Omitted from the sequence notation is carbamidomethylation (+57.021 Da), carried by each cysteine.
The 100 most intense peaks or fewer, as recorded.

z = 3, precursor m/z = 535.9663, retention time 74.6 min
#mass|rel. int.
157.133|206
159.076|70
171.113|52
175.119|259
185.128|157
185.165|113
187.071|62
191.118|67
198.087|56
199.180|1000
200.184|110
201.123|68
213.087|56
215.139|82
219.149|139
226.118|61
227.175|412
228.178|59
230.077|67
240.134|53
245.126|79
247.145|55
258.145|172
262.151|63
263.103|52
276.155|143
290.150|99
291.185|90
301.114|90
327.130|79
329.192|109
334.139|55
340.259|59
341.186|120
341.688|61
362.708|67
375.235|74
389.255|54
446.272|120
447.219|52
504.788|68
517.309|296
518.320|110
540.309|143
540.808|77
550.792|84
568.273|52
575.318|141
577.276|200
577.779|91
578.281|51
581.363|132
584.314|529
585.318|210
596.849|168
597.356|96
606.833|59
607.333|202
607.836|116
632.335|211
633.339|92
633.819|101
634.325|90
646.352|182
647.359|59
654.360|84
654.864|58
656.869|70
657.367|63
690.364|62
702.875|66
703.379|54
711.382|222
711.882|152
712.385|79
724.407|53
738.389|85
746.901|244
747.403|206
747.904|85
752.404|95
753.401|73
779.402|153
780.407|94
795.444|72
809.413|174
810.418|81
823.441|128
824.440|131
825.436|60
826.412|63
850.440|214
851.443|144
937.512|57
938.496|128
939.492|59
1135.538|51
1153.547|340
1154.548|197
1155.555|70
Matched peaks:
mz,ion
389.26,y3
575.32,y5
646.35,y6
809.41,y7
1153.55,y11
577.28,y11^2
633.82,y12^2
690.36,y13^2
746.90,y14^2
227.18,b2
340.26,b3
1135.54,y11-H2O
568.27,y11-H2O^2
738.39,y14-NH3^2
199.18,a2
301.11,int(GEN)
200.18,a2+i
228.18,b2+i
577.78,y11^2+i
578.28,y11^2+2i
634.33,y12^2+i
647.36,y6+i
747.40,y14^2+i
747.90,y14^2+2i
810.42,y7+i
1154.55,y11+i
1155.56,y11+2i
Peptide call: LILIGGTEYAGENKK (99%)
Formula: C72H120N18O23
Mass error: -0.2 ppm
Intensity explained: 35%
Protein match: Phosphoenolpyruvate carboxykinase (ATP) (pckA, Q5LVJ2)
Protein positions: 186-200
Neutral mass: 1604.877 Da
Residues the ladder does not order: G5-E8, G11-E12, N13-K15

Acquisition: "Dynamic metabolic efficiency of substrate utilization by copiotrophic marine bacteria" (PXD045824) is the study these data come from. The study covers Alteromonas macleodii and Ruegeria pomeroyi DSS-3. Sample details: strain: DSS-3; material: cells; medium: acetate. The peptides result from digestion with trypsin. Instrument = Orbitrap Fusion.